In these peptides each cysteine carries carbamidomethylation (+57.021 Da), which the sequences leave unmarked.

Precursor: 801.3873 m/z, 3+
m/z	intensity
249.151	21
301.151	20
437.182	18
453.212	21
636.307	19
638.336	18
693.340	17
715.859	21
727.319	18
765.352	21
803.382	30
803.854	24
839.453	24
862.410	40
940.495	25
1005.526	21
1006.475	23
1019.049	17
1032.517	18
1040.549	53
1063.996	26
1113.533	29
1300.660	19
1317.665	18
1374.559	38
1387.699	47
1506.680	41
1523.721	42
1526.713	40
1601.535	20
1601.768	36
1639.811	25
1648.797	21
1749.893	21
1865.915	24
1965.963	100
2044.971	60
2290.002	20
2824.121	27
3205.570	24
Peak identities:
| m/z | ion |
|---|---|
| 1523.721 | y(13)+ |
| 1749.893 | y(15)+ |
| 1965.963 | y(17)+ |
| 437.182 | b(3)+ |
| 1506.680 | y(13)-NH3+ |
First choice: IYCTDLLNNDLKDSIVCAM[Oxidation]K
How sure: 0.60
Observed mass: 2401.140 Da

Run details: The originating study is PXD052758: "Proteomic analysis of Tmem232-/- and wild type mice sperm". Sample origin: Mus musculus. Sample conditions: material: sperm from caudal epididymis; time: 8 weeks old; multiplexed genotypes: Tmem232 knockout and wild type. Protease for the digest: trypsin. The measurements were made on timsTOF Pro. Fragment peaks have been charge-reduced to 1+ wherever their charge could be determined.